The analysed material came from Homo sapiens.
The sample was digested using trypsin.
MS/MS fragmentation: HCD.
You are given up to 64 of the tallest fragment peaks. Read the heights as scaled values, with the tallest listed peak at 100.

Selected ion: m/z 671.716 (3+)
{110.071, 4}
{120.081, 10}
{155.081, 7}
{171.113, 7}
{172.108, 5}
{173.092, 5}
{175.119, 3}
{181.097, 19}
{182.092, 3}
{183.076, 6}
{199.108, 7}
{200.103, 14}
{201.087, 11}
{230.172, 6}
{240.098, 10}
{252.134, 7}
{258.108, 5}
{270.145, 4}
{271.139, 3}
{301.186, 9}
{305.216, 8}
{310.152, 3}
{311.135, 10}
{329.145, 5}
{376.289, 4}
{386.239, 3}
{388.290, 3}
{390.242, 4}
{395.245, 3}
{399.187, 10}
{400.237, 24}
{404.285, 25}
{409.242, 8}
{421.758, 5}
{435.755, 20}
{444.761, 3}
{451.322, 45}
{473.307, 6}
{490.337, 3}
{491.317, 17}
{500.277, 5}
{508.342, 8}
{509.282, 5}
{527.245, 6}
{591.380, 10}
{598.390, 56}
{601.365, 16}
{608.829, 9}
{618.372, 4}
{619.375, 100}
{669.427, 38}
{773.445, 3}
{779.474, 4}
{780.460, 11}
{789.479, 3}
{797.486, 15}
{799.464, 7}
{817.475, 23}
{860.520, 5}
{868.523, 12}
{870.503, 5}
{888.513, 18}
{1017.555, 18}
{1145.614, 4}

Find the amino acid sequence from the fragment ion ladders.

Converting the precursor at m/z 671.716 (3+) to neutral mass gives 2012.126 Da.

Starting from water plus a proton (19.018), the y series reads from the C-terminus:
y1 451.322: +432.304 = K(+304.21)
y2 598.390: +147.068 = F
y3 669.427: +71.037 = A
y4 797.486: +128.059 = Q
y5 868.523: +71.037 = A
Last y ion to MH+: 1144.61 = an unresolved gap

b ladder, read from the N-terminal end, beginning with a proton (1.007):
b1 404.285: +403.278 = V with the terminal +304.21
b2 491.317: +87.032 = S
b3 619.375: +128.058 = Q
b5 817.475: +198.100 = a gap (could be P + T, in either order)
b6 888.513: +71.038 = A
b7 1017.555: +129.042 = E
b8 1145.614: +128.059 = Q

These steps get as far as [TMTpro]-VSQ<gap 198.100>AEQAQAFK[TMTpro], leaving the gaps open.

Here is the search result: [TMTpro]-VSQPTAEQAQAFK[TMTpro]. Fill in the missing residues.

198.100: PT, 198.100 by calculation
Peptide mass: 2012.119 Da (calculated).

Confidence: 99%
Fragment matches: 619.38 is b3; 598.39 is y2; 451.32 is y1; 669.43 is y3; 404.29 is b1; 817.48 is b5; 181.10 is PT-18 internal; 1017.56 is b7; 888.51 is b6; 491.32 is b2; 601.37 is b3-18; 797.49 is y4; 200.10 is QA internal; 868.52 is y5; 201.09 is AE internal; 780.46 is y4-17; 591.38 is a3; 311.14 is AEQ-18 internal; 120.08 is imm F; 240.10 is EQ-18 internal; 399.19 is PTAE internal; 305.22 is intact tag; 155.08 is TA-18 internal; 799.46 is b5-18; 199.11 is PT internal; 171.11 is PT-28 internal; 252.13 is PTA-18 internal; 183.08 is AE-18 internal; 473.31 is b2-18; 527.25 is PTAEQ internal; 172.11 is QA-28 internal; 258.11 is EQ internal; 329.15 is AEQ internal; 173.09 is TA internal; 870.50 is b6-18; 860.52 is a6; 270.15 is PTA internal; 376.29 is a1; 1145.61 is b8; 779.47 is y4-18; 271.14 is AQA internal; 789.48 is a5